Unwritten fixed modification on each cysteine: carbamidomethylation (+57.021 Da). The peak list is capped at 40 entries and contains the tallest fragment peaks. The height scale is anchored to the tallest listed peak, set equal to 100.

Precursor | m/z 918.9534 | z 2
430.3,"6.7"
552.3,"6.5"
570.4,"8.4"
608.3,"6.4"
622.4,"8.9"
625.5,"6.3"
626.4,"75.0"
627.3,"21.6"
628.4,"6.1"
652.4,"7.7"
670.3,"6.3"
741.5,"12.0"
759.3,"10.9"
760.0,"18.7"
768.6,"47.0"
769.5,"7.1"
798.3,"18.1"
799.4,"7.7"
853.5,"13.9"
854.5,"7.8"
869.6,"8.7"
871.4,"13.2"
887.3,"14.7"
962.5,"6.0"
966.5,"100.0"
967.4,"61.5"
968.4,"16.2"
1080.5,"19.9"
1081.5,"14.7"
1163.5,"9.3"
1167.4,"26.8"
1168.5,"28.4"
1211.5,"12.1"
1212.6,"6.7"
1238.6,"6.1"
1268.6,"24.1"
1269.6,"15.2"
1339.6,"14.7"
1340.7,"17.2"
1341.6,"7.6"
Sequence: ATEPVATSNPAGDPVGSTR[Label:13C(6)15N(4)] 0.99
Mods: a heavy SILAC label on R19; Calculated mass: 1835.8889 Da; Error: +1.8 ppm; Intensity explained: 72%; Precursor neutral mass: 1835.892 Da
What each peak is:
- y4, 430.3
- y6, 626.4
- y7, 741.5
- y8, 798.3
- y10, 966.5
- y11, 1080.5
- y12, 1167.4
- y13, 1268.6
- y14, 1339.6
- y16^2, 768.6
- b7, 670.3
- b9, 871.4
- b13, 1211.5
- y6-H2O, 608.3
- b6-NH3, 552.3
- b7-H2O, 652.4
- y6 13C, 627.3
- y8 13C, 799.4
- y10 13C, 967.4
- y11 13C, 1081.5
- b13 13C, 1212.6
- y13 13C, 1269.6

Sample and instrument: Sample species: Homo sapiens. Proteins were digested with trypsin. Note that the data were acquired on LTQ Orbitrap Velos with CID fragmentation. Fragment tolerance: 0.5 m/z.